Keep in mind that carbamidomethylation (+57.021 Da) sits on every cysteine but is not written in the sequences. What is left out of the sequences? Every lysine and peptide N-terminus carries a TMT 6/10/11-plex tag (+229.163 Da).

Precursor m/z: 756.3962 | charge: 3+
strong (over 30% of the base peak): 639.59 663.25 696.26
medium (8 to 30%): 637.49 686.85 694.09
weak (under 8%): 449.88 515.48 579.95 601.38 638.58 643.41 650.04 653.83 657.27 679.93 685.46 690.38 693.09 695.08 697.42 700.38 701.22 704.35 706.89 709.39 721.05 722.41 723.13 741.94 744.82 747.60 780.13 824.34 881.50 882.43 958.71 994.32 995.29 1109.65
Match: VVHAFDMEDLGDKAVY
Estimated confidence: secure, 99%
Modifications: only the fixed ones; Calculated monoisotopic mass: 2266.1710 Da; Mass error: -1.8 ppm; Explained intensity: 78%; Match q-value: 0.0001; Source protein: CDGSH iron-sulfur domain-containing protein 1 (Cisd1, B0K020); Location: 56-71; Species: Rattus norvegicus; Peptide ends: one end was not made by the enzyme; Order taken from the database: V1-D6, M7-E8
Annotation:
449.88 b6 2+
579.95 b8 2+
637.49 b9 2+
639.59 b13 3+
663.25 b14 3+
694.09 b10 2+
696.26 b15 3+
722.41 b11 2+
780.13 b12 2+
881.50 y6
882.43 y6 isotope
958.71 b13 2+

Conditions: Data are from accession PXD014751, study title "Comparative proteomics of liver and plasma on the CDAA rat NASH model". Sample origin: Rattus norvegicus. Experimental condition: strain: Han Wistar (RjHan:WI); time: 12 weeks on diet; diet: CDAA and CSAA animals mixed in one TMT plex. Enzyme: trypsin. Which instrument and fragmentation? Orbitrap Fusion Lumos and CID. Fragment m/z values are accurate only to about 0.5.